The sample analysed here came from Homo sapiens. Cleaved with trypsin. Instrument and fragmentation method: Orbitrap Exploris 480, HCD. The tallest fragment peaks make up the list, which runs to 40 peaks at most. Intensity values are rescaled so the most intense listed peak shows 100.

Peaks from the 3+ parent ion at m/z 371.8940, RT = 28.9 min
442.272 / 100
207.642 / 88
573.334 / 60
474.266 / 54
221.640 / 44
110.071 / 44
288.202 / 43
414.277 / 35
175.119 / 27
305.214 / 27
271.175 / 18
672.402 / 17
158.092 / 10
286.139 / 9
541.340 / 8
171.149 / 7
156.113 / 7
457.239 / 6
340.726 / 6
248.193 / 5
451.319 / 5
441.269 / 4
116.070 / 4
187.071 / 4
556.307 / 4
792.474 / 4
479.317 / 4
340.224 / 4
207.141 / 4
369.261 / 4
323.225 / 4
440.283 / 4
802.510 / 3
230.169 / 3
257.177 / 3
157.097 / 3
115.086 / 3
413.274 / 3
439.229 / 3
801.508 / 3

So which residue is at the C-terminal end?
Arginine, R.

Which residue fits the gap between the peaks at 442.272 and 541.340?
The residue matching the gap of 99.068 is valine (V), residue mass 99.068.

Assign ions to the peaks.
175.119 [y1 +R], 288.202 [y2 +I], 474.266 [y4 +GE], 573.334 [y5 +V], 672.402 [y6 +V], 442.272 [b1 +[TMTpro]-H], 221.640 [b1^2+], 541.340 [b2 +V], 271.175 [b2^2+], 158.092 [y1-NH3], 457.239 [y4-NH3], 556.307 [y5-NH3], 414.277 [a1], 157.097 [internal VG], 187.071 [internal GE], 286.139 [internal VGE], 110.071 [imm(H)], 305.214 [tag ion]

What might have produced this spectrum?
[TMTpro]-HVVGEIR
P(correct): 0.95
Competing matches: -

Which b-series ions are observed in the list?
b1 and b2.

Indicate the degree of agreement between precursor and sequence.
The m/z calculates to 371.8948, so the error is -2.3 ppm.

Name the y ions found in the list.
y1, y2, y4, y5 and y6.

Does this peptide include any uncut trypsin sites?
No site was missed.